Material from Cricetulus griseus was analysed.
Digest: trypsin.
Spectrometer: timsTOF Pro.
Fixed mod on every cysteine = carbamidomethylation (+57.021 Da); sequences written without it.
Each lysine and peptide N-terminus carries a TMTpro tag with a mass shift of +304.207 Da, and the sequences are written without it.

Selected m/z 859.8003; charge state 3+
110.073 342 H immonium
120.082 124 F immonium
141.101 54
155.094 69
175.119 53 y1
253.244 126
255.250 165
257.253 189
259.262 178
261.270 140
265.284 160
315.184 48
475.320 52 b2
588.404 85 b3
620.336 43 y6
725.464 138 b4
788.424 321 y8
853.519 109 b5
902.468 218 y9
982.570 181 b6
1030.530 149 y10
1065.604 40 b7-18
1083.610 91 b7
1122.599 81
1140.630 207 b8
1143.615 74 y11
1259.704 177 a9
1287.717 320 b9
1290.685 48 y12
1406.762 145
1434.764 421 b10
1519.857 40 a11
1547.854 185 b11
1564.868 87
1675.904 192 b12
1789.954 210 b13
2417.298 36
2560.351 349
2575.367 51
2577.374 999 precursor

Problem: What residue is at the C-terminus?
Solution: Arginine, written R.

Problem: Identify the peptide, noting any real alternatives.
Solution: AVLHQETGFFLQNPAGSITSR (prob. 0.99)

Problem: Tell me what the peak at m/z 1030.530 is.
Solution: m/z 1030.530 is y10: the last 10 residues (QNPAGSITSR), charge 1+.

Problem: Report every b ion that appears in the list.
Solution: b2, b3, b4, b5, b6, b7, b8, b9, b10, b11, b12 and b13.

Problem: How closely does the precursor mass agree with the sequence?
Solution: Calculated m/z: 859.7963; error: +4.6 ppm.